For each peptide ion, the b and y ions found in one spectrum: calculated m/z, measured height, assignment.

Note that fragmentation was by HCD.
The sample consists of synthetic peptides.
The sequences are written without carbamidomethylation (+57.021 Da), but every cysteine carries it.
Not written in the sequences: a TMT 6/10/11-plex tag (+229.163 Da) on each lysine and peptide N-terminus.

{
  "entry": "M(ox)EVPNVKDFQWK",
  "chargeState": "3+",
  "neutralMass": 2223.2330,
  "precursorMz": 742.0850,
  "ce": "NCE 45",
  "mass": [376.2757,377.2056,506.2482,562.3550,605.3166,655.3871,690.4136,704.9213,761.9427,810.4691,837.4821,860.0034,952.5090,1309.7668,1619.9310],
  "relInt": [100.0,13.9,30.6,91.7,8.3,11.1,33.3,5.6,5.6,33.3,63.9,2.8,36.1,8.3,5.6],
  "label": ["y1","b1","b2","y2","b3","y6^2","y3","y7^2","y8^2","y9^2","y4","y10^2","y5","y6","y9"]
}

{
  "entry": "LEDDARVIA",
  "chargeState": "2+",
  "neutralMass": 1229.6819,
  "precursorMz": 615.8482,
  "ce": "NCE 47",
  "mass": [203.1390,343.2543,458.3085,465.2481,472.2969,514.7823,529.3456,587.3238,644.3726,702.3508,759.3995,773.3879,888.4421],
  "relInt": [10.0,28.0,38.0,27.0,23.0,2.0,100.0,45.0,22.0,95.0,6.0,19.0,5.0],
  "label": ["y2","b1","y4","b6^2","b2","b7^2","y5","b3","y6","b4","y7","b5","y8"]
}

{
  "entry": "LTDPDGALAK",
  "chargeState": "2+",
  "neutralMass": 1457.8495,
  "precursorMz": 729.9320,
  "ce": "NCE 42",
  "mass": [343.2543,376.2757,444.3019,447.3128,559.3289,560.3969,631.4340,688.4555,771.4086,803.4824,828.4301,899.4672,900.5352,1012.5513,1015.5621,1083.5884,1116.6099],
  "relInt": [38.0,44.0,17.0,34.0,100.0,12.0,5.0,31.0,13.0,4.0,7.0,9.0,33.0,4.0,2.0,2.0,3.0],
  "label": ["b1","y1","b2","y2","b3","y3","y4","y5","b5","y6","b6","b7","y7","b8","y8","b9","y9"]
}

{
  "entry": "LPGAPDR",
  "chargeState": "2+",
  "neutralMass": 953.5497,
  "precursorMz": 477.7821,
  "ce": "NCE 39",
  "mass": [175.1190,290.1459,306.6586,343.2543,387.1987,440.3070,458.2358,497.3285,515.2573,568.3656,612.3100,780.4453],
  "relInt": [90.0,1.0,3.0,76.0,7.0,1.0,3.0,13.0,6.0,34.0,100.0,15.0],
  "label": ["y1","y2","y6^2","b1","y3","b2","y4","b3","y5","b4","y6","b6"]
}

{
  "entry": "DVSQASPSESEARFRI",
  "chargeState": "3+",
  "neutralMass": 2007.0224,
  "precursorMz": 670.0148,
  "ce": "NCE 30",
  "mass": [288.2030,296.1899,331.7085,345.1971,396.2298,435.2714,439.7458,444.2656,504.2671,531.2976,547.7831,596.3094,639.8255,659.3562,662.4097,675.3441,730.3933,739.3734,782.8893,787.3864,817.4253,832.4235,860.9206,878.4843,1001.5101,1130.5527,1191.6117],
  "relInt": [5.0,3.0,100.0,44.0,3.0,11.0,91.0,27.0,4.0,17.0,2.0,30.0,12.0,35.0,2.0,11.0,31.0,4.0,15.0,7.0,35.0,22.0,3.0,2.0,2.0,6.0,3.0],
  "label": ["y2","y4^2","y5^2","b1","y6^2","y3","y7^2","b2","y8^2","b3","y9^2","y10^2","y11^2","b4","y5","y12^2","b5","y13^2","y14^2","b13^2","b6","y15^2","b14^2","y7","b8","b9","y10"]
}

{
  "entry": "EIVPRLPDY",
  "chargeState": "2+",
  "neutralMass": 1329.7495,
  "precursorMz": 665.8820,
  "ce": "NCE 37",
  "mass": [182.0812,297.1081,359.2128,394.1609,412.7632,469.3052,472.2969,507.2449,517.8316,571.3653,575.3451,663.3461,668.4180,760.3988,824.5192,859.4672,972.5513],
  "relInt": [2.0,5.0,33.0,30.0,52.0,8.0,39.0,5.0,3.0,88.0,100.0,1.0,3.0,24.0,2.0,13.0,31.0],
  "label": ["y1","y2","b1","y3","b5^2","b6^2","b2","y4","b7^2","b3","b8^2","y5","b4","y6","b5","y7","y8"]
}

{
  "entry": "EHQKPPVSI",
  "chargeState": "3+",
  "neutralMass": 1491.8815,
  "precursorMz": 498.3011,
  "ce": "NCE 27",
  "mass": [132.1019,219.1339,312.6688,415.2551,491.2977,496.2717,512.3079,539.8241,637.8847,681.4007,869.5658],
  "relInt": [2.0,6.0,3.0,2.0,100.0,4.0,31.0,5.0,12.0,5.0,1.0],
  "label": ["y1","y2","b3^2","y4","b4^2","b2","y5","b5^2","b7^2","b8^2","y6"]
}

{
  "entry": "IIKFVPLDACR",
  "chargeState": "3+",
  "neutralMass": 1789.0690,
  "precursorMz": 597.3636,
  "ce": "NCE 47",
  "mass": [175.1190,335.1496,343.2543,366.1789,406.1867,407.3018,456.3383,480.8360,521.2137,530.3702,578.8965,634.2977,635.4386,667.8762,692.9520,724.4183,731.3505,813.5963,830.4189,960.6647,977.4873],
  "relInt": [55.0,6.0,47.0,1.0,100.0,52.0,24.0,56.0,8.0,30.0,1.0,5.0,2.0,3.0,6.0,3.0,32.0,3.0,5.0,2.0,8.0],
  "label": ["y1","y2","b1","y6^2","y3","b3^2","b2","b4^2","y4","b5^2","b6^2","y5","b7^2","y9^2","b8^2","y10^2","y6","b3","y7","b4","y8"]
}

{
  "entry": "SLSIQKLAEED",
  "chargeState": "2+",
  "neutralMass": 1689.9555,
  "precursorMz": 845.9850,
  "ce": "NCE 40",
  "mass": [134.0448,263.0874,317.2022,430.2863,517.3184,558.3631,614.9051,630.4024,650.4236,714.9449,758.4610,779.4662,933.5090,1061.5676,1115.7189,1174.6517,1261.6837,1374.7678],
  "relInt": [4.0,2.0,98.0,58.0,100.0,94.0,43.0,42.0,31.0,24.0,51.0,9.0,15.0,8.0,3.0,5.0,7.0,3.0],
  "label": ["y1","y2","b1","b2","b3","b6^2","b7^2","b4","b8^2","b9^2","b5","b10^2","y6","y7","b6","y8","y9","y10"]
}

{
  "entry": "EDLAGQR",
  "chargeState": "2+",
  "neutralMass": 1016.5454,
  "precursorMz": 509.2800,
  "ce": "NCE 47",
  "mass": [175.1190,303.1775,359.2128,360.1990,431.2361,474.2397,544.3202,587.3238,658.3609,659.3471,715.3824],
  "relInt": [65.0,3.0,17.0,5.0,10.0,100.0,38.0,38.0,15.0,14.0,13.0],
  "label": ["y1","y2","b1","y3","y4","b2","y5","b3","b4","y6","b5"]
}

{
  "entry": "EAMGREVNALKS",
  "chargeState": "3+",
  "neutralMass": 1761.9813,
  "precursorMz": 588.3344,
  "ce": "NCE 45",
  "mass": [106.0499,359.2128,387.7101,430.2499,452.2314,463.3078,558.7871,561.2904,576.3918,594.3057,601.8564,618.3119,647.4290,650.8477,667.3766,702.8951,761.4719,774.4130,860.5403,989.5829,1116.5669,1187.6040,1300.6881],
  "relInt": [5.0,78.0,29.0,100.0,13.0,92.0,38.0,72.0,50.0,28.0,4.0,40.0,34.0,16.0,8.0,18.0,38.0,5.0,13.0,7.0,9.0,6.0,5.0],
  "label": ["y1","b1","b5^2","b2","b6^2","y2","b8^2","b3","y3","b9^2","y9^2","b4","y4","b10^2","y10^2","y11^2","y5","b5","y6","y7","b8","b9","b10"]
}

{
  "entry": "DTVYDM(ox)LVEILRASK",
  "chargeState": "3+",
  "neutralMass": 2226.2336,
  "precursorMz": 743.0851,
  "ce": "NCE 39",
  "mass": [345.1971,345.7266,376.2757,402.2687,446.2448,458.8107,463.3078,523.3320,534.3448,545.3132,572.8662,629.4082,690.4460,702.9259,708.3766,803.5300,823.4035,916.6141,942.0291,1045.6567,1083.5229,1144.7251,1257.8092,1311.6340,1851.9724],
  "relInt": [54.0,3.0,56.0,5.0,39.0,51.0,35.0,8.0,55.0,58.0,6.0,17.0,7.0,8.0,24.0,7.0,100.0,8.0,4.0,17.0,6.0,14.0,6.0,4.0,8.0],
  "label": ["b1","y4^2","y1","y5^2","b2","y6^2","y2","y7^2","y3","b3","y8^2","y9^2","y4","y10^2","b4","y5","b5","y6","y14^2","y7","b7","y8","y9","b9","b14"]
}

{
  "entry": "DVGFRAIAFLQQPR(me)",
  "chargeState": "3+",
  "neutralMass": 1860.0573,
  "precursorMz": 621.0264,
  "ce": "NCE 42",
  "mass": [189.1346,286.1874,345.1971,402.7319,414.2459,438.2505,444.2656,494.7925,501.2870,530.3110,542.3045,603.8453,607.3618,648.3555,655.3886,660.3873,709.4068,724.4166,758.9410,788.4459,802.4570,804.4565,873.4941,875.4937,986.5782,988.5778,1057.6152,1059.6149,1206.6832,1319.7673,1447.8259],
  "relInt": [43.0,36.0,59.0,49.0,14.0,6.0,25.0,15.0,64.0,44.0,36.0,100.0,4.0,27.0,36.0,52.0,9.0,44.0,66.0,26.0,38.0,4.0,57.0,5.0,20.0,3.0,24.0,6.0,6.0,5.0,2.0],
  "label": ["y1","y2","b1","b5^2","y3","b6^2","b2","b7^2","b3","b8^2","y4","b9^2","y10^2","b4","y5","b10^2","y12^2","b11^2","y13^2","b12^2","y6","b5","y7","b6","y8","b7","y9","b8","b9","b10","b11"]
}